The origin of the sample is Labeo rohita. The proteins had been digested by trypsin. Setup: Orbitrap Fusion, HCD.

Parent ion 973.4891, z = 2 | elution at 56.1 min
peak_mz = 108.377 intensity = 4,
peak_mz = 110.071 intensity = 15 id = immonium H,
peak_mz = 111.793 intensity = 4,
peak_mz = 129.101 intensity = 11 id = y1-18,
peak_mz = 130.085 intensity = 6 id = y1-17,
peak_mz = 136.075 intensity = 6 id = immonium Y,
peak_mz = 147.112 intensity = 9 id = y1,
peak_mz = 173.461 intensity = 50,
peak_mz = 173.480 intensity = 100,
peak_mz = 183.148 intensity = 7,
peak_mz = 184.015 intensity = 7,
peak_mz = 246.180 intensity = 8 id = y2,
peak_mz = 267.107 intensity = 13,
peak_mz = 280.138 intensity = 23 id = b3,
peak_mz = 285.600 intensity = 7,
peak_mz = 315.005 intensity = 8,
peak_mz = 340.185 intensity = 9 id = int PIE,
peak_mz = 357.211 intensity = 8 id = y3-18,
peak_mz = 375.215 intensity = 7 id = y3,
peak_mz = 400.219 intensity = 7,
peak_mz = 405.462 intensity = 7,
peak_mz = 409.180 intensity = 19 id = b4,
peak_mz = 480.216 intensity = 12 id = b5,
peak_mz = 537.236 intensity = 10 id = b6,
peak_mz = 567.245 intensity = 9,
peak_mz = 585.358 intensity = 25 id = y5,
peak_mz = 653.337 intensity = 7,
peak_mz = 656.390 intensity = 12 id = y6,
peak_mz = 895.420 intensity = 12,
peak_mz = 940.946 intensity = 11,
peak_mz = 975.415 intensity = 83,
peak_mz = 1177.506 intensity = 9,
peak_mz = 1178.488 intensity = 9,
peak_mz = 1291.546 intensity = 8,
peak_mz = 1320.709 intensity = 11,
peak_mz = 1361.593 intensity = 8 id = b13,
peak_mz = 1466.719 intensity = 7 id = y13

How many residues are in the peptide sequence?
18 residues.

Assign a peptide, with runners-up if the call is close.
* AAHEAGYYNAEIAPIEVK (99%)

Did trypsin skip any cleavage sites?
The peptide contains none.

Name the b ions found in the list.
b3, b4, b5, b6 and b13.